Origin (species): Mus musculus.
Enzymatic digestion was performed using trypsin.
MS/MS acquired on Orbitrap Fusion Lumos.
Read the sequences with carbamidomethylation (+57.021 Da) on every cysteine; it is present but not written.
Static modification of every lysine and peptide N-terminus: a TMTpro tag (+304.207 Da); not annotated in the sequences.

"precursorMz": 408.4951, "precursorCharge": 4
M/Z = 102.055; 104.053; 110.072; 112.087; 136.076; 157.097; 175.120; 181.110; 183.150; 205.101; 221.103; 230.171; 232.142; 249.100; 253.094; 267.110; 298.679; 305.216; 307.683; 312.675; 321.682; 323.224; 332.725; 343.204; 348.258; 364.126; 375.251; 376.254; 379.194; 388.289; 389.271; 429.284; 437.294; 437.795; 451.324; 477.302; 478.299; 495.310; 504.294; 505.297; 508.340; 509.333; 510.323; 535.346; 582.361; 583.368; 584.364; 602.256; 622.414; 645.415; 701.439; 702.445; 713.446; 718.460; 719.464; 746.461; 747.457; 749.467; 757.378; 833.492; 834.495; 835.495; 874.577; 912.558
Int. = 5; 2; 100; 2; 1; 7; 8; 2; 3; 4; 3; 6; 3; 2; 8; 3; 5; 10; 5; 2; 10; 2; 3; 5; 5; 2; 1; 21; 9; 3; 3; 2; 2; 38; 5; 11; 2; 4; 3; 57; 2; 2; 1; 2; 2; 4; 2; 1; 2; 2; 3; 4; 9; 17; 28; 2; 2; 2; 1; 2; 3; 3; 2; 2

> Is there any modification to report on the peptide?
No, none to report.

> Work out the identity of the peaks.
102.055 → imm(E)
110.072 → imm(H)
112.087 → imm(R-17)
175.120 → y1
232.142 → y2
249.100 → int(EH-18)
253.094 → int(HD)
267.110 → int(EH)
305.216 → tag ion
312.675 → b3-18(2+)
321.682 → b3(2+)
332.725 → y3(2+)
348.258 → a1
376.254 → b1
379.194 → b4(2+)
389.271 → y4(2+)
429.284 → y5-17(2+)
437.795 → y5(2+)
477.302 → a2
495.310 → y6(2+)
505.297 → b2
757.378 → b4
874.577 → y5

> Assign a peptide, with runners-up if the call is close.
AEHDPLKGR
Estimated probability: 0.99

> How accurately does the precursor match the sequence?
The calculated m/z equals 408.4935; accordingly, the error equals +4.0 ppm.